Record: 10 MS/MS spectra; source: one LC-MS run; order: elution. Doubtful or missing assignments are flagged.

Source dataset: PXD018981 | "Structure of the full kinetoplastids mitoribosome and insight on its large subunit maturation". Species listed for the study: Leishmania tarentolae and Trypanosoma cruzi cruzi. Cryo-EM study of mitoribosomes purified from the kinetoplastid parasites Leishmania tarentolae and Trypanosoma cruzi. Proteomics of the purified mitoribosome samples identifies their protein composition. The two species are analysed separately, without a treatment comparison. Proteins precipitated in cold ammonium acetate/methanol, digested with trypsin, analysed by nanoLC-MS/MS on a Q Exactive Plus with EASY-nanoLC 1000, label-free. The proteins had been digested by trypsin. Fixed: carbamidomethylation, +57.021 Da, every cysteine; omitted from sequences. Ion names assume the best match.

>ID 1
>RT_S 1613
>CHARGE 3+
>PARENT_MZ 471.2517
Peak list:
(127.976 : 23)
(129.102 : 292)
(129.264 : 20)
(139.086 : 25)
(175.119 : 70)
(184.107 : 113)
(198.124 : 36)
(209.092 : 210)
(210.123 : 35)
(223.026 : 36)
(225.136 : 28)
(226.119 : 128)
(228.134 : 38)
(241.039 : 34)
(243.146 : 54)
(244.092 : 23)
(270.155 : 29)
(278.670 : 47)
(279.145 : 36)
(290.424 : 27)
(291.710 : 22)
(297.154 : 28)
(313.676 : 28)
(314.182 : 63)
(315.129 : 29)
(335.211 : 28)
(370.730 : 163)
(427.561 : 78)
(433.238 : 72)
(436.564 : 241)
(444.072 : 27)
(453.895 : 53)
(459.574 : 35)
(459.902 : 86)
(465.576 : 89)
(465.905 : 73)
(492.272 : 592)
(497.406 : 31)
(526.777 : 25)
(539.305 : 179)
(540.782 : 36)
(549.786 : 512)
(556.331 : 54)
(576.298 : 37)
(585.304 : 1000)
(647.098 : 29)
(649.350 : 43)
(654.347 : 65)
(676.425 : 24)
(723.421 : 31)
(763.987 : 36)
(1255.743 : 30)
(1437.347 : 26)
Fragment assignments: y1 +R at 175.119, y4 +PQR at 556.331, y4²⁺ at 278.670, y5²⁺ +L at 335.211, y6²⁺ +A at 370.730, y9²⁺ +GGE at 492.272, y10²⁺ +N[Deamidated] at 549.786, y11²⁺ +A at 585.304, y12²⁺ +K at 649.350, y12³⁺ at 433.238, b2 +NK at 243.146, b3 +A at 314.182, y4-NH3 at 539.305, y4-NH3²⁺ at 270.155, y6-NH3 at 723.421, y10-H2O²⁺ at 540.782, y11-H2O²⁺ at 576.298, b2-H2O at 225.136, b2-NH3 at 226.119, b3-NH3 at 297.154, p-NH3³⁺ at 465.576, AN[Deamidated]G internal at 244.092, GGEA internal at 315.129
Call: NKAN[Deamidated]GGEALPQRR
Conf.: very strong, 99%
Not ruled out: none found
Modifications: deamidation on N4
Elemental formula: C57H98N22O20
Explained intensity: 65%

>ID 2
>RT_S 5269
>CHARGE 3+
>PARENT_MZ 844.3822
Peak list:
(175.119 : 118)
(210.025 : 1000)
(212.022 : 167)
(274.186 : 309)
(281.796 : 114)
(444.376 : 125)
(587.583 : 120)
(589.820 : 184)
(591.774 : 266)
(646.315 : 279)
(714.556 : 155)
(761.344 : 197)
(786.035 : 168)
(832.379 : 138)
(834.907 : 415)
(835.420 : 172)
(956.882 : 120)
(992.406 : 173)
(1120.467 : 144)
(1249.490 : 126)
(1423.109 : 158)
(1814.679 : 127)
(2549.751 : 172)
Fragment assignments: y1 +R at 175.119, y2 +V at 274.186, y6 at 646.315, y7 +D at 761.344, y8 +A at 832.379, y9 +C at 992.406, y10 +Q at 1120.467, b10²⁺ at 591.774
Call: MADKDVHQWAVEQCADGEADVR as its M+1 isotope
Conf.: strong, 90%
Not ruled out: none found
Modifications: only the fixed ones
Elemental formula: C104H160N32O38S2
Explained intensity: 33%

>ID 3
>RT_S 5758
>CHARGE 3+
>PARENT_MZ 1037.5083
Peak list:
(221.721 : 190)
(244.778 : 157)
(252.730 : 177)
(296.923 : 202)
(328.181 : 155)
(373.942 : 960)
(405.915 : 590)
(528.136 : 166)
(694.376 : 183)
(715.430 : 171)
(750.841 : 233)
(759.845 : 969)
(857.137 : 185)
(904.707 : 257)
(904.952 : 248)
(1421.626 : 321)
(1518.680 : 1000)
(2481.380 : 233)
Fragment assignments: y13 at 1421.626, y14 +P at 1518.680, y14²⁺ at 759.845, y14-H2O²⁺ at 750.841
Call: FLAQQKGTPYGAQSLPPNTASSTMEEAQR as its M+2 isotope
Conf.: weak, 60%
Not ruled out: something else [weak, 40%]

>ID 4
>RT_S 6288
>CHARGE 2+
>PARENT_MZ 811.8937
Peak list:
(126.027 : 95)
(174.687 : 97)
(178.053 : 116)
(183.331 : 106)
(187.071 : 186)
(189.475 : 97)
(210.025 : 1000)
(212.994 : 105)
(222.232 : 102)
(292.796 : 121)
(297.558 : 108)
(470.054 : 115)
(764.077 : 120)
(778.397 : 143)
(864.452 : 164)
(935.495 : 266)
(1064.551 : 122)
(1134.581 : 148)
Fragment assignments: y7 at 864.452, y8 +A at 935.495, y10 +AQ at 1134.581, b2 +DA at 187.071
Call: DAEATAQATAIFQER as its M+1 isotope
Conf.: strong, 90%
Not ruled out: none found
Modifications: none
Elemental formula: C68H108N20O26
Explained intensity: 24%

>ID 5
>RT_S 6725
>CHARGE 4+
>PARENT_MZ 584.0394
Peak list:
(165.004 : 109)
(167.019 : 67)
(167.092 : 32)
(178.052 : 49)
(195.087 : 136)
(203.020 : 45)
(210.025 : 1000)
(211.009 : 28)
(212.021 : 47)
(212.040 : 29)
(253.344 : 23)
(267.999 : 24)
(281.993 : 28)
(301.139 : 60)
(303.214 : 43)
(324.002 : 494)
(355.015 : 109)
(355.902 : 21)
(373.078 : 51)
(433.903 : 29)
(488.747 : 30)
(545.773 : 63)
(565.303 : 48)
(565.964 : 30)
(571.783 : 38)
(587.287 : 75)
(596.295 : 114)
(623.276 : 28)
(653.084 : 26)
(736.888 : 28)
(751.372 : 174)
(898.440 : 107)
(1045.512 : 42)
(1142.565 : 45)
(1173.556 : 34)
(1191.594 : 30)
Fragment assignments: y2 +RK at 303.214, y4 +FD at 565.303, y6 +GE at 751.372, y7 +F at 898.440, y8 +F at 1045.512, y9 +P at 1142.565, y9²⁺ at 571.783, b2 +GH at 195.087, b10²⁺ at 488.747, b11²⁺ +N at 545.773, b12 +T at 1191.594, b12²⁺ at 596.295, b12-H2O at 1173.556, b12-H2O²⁺ at 587.287, a2 at 167.092
Call: GHSN[Deamidated]GRVPGLNTPFFGEFDRK
Conf.: moderate, 75%
Not ruled out: something else [very weak, 25%]

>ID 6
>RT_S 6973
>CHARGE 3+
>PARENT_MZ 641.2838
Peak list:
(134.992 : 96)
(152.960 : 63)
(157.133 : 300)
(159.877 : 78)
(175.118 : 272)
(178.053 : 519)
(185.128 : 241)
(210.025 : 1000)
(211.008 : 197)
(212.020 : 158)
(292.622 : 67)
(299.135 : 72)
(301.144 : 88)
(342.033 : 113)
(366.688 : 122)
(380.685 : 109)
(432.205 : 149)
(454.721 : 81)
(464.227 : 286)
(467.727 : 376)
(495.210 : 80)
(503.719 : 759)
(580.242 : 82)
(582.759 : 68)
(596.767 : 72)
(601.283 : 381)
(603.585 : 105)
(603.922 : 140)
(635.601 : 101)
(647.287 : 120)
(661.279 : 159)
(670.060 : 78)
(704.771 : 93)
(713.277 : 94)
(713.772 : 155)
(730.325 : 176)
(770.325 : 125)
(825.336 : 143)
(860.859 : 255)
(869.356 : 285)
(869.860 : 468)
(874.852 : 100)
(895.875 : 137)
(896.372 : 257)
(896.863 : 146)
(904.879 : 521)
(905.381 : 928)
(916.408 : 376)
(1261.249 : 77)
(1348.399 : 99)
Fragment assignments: y1 +R at 175.118, y4 +MSA at 464.227, y5 +H at 601.283, y5²⁺ at 301.144, y6 +E at 730.325, y7 +W at 916.408, y11²⁺ at 713.277, y14²⁺ +AQL at 869.356, y15²⁺ +A at 904.879, y15³⁺ at 603.585, b2 +IA at 185.128, y13-NH3²⁺ at 825.336, y14-NH3²⁺ at 860.859, y15-H2O²⁺ at 895.875, y15-NH3²⁺ at 896.372, a2 at 157.133, p-NH3³⁺ at 635.601, y15³⁺ 13C at 603.922, y14²⁺ 13C at 869.860, y15²⁺ 13C at 905.381
Call: IAAQLPQMDWEHMSAR with a calcium ion in place of two protons (+37.947 Da) (unlocalised)
Conf.: strong, 90%
Not ruled out: none found

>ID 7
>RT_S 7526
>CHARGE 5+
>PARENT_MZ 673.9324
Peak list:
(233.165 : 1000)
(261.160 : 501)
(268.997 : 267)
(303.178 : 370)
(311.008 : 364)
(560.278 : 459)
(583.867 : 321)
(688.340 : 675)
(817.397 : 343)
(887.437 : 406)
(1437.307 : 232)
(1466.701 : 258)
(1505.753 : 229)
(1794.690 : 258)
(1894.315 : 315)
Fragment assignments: y2 +QR at 303.178, y4 +QE at 560.278, y7 +AQQ at 887.437, b2 +FL at 261.160, a2 at 233.165
Call: FLAMQPIHTEVSAKEDFQEIYAQQQEQR as its M+1 isotope
Conf.: weak, 60%
Not ruled out: something else [weak, 40%]

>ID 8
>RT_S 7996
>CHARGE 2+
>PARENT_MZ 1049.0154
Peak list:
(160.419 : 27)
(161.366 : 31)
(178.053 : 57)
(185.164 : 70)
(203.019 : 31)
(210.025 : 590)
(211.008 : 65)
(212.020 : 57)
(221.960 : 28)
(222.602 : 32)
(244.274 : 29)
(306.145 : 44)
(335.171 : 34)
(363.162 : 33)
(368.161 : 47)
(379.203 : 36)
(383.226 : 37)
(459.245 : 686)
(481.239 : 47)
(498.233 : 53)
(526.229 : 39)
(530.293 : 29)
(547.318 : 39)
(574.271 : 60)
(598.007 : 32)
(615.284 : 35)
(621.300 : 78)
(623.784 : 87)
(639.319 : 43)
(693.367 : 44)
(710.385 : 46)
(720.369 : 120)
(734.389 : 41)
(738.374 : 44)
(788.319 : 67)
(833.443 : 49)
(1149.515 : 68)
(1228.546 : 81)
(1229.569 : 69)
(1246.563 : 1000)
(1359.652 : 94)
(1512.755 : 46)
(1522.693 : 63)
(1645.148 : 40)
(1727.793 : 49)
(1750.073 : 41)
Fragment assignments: y3 +HFR at 459.245, y4 +N[Deamidated] at 574.271, y8 at 1149.515, y9 +P at 1246.563, y9²⁺ at 623.784, y10 +I at 1359.652, y11 +Y at 1522.693, b7 at 738.374, y9-H2O at 1228.546, y9-NH3²⁺ at 615.284, b7-H2O at 720.369, b8-H2O at 833.443, a2 at 185.164, a7 at 710.385, TGF internal at 306.145, GFY internal at 368.161, PPEWYN[Deamidated] internal at 788.319
Call: LVGTGFYIPPEWYN[Deamidated]HFR
Conf.: strong, 90%
Not ruled out: none found
Modifications: deamidation on N14
Elemental formula: C103H137N23O25
Explained intensity: 60%

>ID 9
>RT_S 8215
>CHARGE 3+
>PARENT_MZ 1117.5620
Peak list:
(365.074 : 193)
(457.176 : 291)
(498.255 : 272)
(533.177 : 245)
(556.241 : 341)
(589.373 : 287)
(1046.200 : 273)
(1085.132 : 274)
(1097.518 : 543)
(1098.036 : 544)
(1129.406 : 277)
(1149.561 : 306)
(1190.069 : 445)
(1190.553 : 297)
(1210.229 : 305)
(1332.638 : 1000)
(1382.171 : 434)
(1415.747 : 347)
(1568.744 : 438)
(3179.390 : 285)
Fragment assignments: y18²⁺ at 1097.518, y20²⁺ +NA at 1190.069, y23²⁺ +GLD at 1332.638, y24²⁺ +V at 1382.171, b5-H2O at 498.255
Call: TITAEAVGLDNAPGHYTNFLDWMGRLTETR as its M+1 isotope
Conf.: weak, 60%
Not ruled out: something else [weak, 40%]

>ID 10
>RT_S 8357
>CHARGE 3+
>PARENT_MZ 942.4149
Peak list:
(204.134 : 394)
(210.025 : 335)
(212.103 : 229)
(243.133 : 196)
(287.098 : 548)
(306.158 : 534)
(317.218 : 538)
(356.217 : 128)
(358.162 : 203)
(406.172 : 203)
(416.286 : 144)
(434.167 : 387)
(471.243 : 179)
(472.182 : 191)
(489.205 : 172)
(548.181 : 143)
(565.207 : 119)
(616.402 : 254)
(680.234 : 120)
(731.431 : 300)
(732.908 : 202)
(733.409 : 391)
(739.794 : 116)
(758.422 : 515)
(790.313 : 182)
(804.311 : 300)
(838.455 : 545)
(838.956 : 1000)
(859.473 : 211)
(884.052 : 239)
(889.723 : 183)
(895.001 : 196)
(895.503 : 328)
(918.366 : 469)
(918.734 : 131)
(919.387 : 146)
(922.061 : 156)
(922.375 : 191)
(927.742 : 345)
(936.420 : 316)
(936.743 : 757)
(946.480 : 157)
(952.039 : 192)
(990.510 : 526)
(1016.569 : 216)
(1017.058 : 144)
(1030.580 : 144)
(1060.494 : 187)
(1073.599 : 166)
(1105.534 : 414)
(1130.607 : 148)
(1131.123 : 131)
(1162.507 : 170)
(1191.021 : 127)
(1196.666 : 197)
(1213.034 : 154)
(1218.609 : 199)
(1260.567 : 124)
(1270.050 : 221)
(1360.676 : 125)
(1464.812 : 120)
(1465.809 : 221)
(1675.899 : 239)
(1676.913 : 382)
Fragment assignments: y2 +MR at 306.158, y6 at 758.422, y7 +T at 859.473, y8 +M at 990.510, y9 +D at 1105.534, y10 +I at 1218.609, y19²⁺ at 1162.507, y20²⁺ +T at 1213.034, y21²⁺ +N at 1270.050, y22³⁺ +Q at 889.723, y23³⁺ +S at 918.734, p-H2O³⁺ at 936.420, p-NH3³⁺ at 936.743, LIE internal at 356.217
Call: ASQNTCAMLTTFNEIDMTPLIEMR with a calcium ion in place of two protons (+37.947 Da) (unlocalised)
Conf.: weak, 40%
Not ruled out: something else [weak, 60%]